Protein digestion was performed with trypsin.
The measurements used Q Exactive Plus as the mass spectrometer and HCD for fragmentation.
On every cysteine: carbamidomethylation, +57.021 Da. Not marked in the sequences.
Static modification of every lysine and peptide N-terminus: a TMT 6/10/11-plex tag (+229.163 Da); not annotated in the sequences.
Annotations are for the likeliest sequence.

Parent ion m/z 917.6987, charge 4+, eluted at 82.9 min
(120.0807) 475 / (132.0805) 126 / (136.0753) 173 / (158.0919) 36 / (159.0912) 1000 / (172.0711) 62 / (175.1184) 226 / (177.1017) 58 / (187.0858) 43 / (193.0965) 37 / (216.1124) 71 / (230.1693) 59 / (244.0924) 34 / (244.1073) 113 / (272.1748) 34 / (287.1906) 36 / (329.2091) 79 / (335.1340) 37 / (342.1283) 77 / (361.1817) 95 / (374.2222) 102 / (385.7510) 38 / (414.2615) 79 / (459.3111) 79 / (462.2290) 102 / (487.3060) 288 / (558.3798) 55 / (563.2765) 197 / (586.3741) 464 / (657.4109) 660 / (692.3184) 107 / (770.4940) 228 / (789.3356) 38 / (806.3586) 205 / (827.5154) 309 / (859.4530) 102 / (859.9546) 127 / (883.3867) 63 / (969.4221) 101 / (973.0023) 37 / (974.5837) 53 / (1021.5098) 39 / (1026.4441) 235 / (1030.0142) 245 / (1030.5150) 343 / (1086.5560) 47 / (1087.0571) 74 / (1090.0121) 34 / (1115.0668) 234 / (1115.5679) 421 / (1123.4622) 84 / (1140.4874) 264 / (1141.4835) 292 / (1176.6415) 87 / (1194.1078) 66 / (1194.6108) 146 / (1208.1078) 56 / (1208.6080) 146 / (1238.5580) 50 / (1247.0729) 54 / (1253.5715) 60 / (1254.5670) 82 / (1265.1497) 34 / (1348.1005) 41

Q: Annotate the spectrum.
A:
y1	175.1184
y3	361.1817
y4	462.2290
y5	563.2765
y6	692.3184
y7	806.3586
y8	969.4221
y9	1026.4441
y10	1140.4874
y11	1253.5715
b1	287.1906
b2	374.2222
b3	487.3060
b4	586.3741
b5	657.4109
b6	770.4940
b7	827.5154
b8	974.5837
b10	1176.6415
b15++	859.4530
b18++	1030.0142
b19++	1086.5560
b20++	1115.0668
b21++	1208.1078
y1-NH3	158.0919
y7-NH3	789.3356
y10-NH3	1123.4622
b18-NH3++	1021.5098
a3	459.3111
a4	558.3798
internal NG	172.0711
internal GW-CO	216.1124
internal NE	244.0924
internal GW	244.1073
internal NGY	335.1340
internal PED	342.1283
imm(F)	120.0807
imm(Y)	136.0753
imm(W)	159.0912
intact tag	230.1693
b15++ 13C	859.9546
b18++ 13C	1030.5150
b19++ 13C	1087.0571
b20++ 13C	1115.5679
y10 13C	1141.4835
b21++ 13C	1208.6080
y11 13C	1254.5670

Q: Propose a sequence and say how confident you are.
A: GSLVALGFSDGQEARPEDIGWLNGYNETTGER - 99%

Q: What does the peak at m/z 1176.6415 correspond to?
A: m/z 1176.6415 is assigned as b10, that is, the first 10 residues (GSLVALGFSD), charge 1+.

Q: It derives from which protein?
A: Phosphatidylinositol 3-kinase regulatory subunit alpha (Pik3r1, P26450), residues 35 to 66.

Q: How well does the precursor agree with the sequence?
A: The m/z should be 917.7011 in theory, so the error is -2.6 ppm.

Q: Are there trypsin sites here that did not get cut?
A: None were missed.